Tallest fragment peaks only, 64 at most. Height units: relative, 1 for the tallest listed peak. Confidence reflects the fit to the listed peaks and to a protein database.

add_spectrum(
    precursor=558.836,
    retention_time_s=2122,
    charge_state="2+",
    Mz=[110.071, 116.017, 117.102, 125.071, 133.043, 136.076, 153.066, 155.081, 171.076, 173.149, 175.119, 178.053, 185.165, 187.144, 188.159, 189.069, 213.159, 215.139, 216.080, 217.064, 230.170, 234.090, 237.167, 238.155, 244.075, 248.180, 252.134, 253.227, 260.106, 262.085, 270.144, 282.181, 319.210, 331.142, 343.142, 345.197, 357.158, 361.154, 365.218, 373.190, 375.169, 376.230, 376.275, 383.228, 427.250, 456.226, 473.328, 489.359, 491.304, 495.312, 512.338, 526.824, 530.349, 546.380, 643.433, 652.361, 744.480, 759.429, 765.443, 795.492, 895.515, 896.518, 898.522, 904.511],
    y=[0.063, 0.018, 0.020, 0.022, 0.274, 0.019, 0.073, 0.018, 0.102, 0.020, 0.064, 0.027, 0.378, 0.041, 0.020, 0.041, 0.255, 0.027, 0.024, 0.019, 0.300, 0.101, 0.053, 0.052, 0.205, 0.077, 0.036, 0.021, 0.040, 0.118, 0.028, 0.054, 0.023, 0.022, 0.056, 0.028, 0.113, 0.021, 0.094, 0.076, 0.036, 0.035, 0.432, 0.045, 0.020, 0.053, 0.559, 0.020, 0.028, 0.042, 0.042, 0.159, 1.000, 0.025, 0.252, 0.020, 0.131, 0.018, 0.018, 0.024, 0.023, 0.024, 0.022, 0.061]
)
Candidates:
  IVC[Carbamidomethyl]TIGPK[TMT6plex] (near certain, 99%)
Mods: carbamidomethylation on C3 and a TMT 6/10/11-plex tag on K8
Formula: C47[13C]4H90N11[15N]O13S
Calculated mass: 1115.6576 Da
Backbone bonds with an ion: 6 of 7
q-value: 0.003
Observed mass: 1115.657 Da
Ion assignments: immonium C(cam) 133.043 | int(GP) 155.081 | a2 185.165 | int(TI-CO) 187.144 | b2 213.159 | int(TI) 215.139 | tag ion 230.170 | int(C[Carbamidomethyl]T-CO) 234.090 | int(C[Carbamidomethyl]T-H2O) 244.075 | int(VC[Carbamidomethyl]) 260.106 | int(C[Carbamidomethyl]T) 262.085 | int(VC[Carbamidomethyl]T-H2O) 343.142 | a3 345.197 | int(C[Carbamidomethyl]TI-H2O) 357.158 | int(VC[Carbamidomethyl]T) 361.154 | b3 373.190 | int(C[Carbamidomethyl]TI) 375.169 | y1 376.275 | b4-H2O 456.226 | y2 473.328 | y3-H2O 512.338 | y3 530.349 | y4 643.433 | y5 744.480 | y6 904.511

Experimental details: Enzyme used for proteolysis: trypsin.